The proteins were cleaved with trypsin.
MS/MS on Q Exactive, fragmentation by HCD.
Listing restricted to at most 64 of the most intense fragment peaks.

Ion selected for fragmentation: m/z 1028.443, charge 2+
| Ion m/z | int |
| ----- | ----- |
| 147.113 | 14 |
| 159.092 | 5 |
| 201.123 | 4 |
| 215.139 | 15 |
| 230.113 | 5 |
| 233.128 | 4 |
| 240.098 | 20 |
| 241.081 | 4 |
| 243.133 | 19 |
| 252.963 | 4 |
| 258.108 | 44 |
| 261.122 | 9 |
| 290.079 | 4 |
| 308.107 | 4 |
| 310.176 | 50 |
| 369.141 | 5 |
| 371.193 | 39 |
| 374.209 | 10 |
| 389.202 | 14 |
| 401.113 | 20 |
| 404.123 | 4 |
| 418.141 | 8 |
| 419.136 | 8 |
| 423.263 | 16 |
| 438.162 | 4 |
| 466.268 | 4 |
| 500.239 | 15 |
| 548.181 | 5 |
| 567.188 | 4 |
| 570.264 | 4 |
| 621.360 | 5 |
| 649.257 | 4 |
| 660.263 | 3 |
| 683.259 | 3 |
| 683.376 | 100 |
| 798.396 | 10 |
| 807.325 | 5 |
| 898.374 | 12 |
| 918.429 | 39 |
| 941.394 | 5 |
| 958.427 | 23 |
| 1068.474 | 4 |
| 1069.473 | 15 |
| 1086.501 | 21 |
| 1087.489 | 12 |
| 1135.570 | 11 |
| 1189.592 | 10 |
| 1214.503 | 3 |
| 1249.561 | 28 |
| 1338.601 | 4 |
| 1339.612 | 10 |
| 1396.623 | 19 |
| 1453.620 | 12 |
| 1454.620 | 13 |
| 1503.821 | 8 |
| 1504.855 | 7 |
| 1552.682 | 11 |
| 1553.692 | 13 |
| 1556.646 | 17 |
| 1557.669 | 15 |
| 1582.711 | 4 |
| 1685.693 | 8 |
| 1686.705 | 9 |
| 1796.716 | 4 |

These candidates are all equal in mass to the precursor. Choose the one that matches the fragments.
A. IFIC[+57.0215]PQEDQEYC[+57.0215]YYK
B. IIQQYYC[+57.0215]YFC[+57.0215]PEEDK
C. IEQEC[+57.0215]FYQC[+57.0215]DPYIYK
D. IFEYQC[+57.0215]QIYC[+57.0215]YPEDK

C = IEQEC[+57.0215]FYQC[+57.0215]DPYIYK. Matched b and y ions stand at 4 for A, 1 for B, 16 for C and 3 for D.

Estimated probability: 99%
Marked peaks: 147.113 [y1] | 310.176 [y2] | 423.263 [y3] | 683.376 [y5] | 798.396 [y6] | 958.427 [y7] | 1086.501 [y8] | 1249.561 [y9] | 1396.623 [y10] | 1556.646 [y11] | 1685.693 [y12] | 243.133 [b2] | 371.193 [b3] | 500.239 [b4] | 660.263 [b5] | 807.325 [b6] | 941.394 [y7-17] | 1068.474 [y8-18] | 1069.473 [y8-17] | 1796.716 [y13-17] | 898.374 [y13-18(2+)] | 215.139 [a2] | 230.113 [internal EQ-28] | 233.128 [internal PY-28] | 240.098 [internal EQ-18] | 258.108 [internal EQ] | 261.122 [internal PY] | 290.079 [internal EC[+57.0215]] | 308.107 [internal C[+57.0215]F] | 374.209 [internal PYI] | 404.123 [internal QC[+57.0215]D] | 418.141 [internal QEC[+57.0215]] | 567.188 [internal YQC[+57.0215]D] | 1686.705 [y12 M+1]